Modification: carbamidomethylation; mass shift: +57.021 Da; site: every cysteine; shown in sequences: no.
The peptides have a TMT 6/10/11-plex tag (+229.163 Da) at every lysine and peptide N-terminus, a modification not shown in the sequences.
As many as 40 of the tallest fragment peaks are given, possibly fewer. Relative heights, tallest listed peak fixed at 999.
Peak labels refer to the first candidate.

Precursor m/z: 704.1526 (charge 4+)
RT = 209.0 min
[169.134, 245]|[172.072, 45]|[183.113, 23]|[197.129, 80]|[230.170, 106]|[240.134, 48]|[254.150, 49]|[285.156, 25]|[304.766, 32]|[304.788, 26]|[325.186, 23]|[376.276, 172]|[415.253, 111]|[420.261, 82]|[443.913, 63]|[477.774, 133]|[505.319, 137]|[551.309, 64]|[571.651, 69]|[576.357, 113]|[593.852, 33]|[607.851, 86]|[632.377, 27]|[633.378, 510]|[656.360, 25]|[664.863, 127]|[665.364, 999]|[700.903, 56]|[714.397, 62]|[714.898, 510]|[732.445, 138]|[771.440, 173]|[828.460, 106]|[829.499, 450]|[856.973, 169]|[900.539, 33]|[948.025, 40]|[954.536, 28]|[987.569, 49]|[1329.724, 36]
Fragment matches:
internal-PV-CO: 169.134
internal-NG: 172.072
internal-PV: 197.129
whole tag: 230.170
internal-PVG: 254.150
internal-LNG: 285.156
internal-APVG: 325.186
y1: 376.276
y6 2+: 415.253
b3 2+: 420.261
b7 3+: 443.913
b4 2+: 477.774
y2: 505.319
b5 2+: 551.309
b11 3+: 571.651
y3: 576.357
b6 2+: 607.851
y4: 633.378
b7-H2O 2+: 656.360
b7 2+: 665.364
b8 2+: 714.898
y5: 732.445
b9 2+: 771.440
b10 2+: 828.460
y6: 829.499
b11 2+: 856.973
y7: 900.539
b13-H2O 2+: 948.025
b4: 954.536
y8: 987.569
b7: 1329.724
Candidates:
  KHDDFLDVLNGLSAPVGAEK with an M+1 precursor [high]
Intensity explained: 92% | Bonds covered: 17 of 19 | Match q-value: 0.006 | Precursor neutral mass: 2812.581 Da (M+1 peak)

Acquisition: The sample is from Platynereis dumerilii. Conditions of this sample: material: head; time: immature; mixed in run: new moon and free-running full moon, immature heads. Digest: trypsin. Instrument and fragmentation method: Q Exactive, HCD.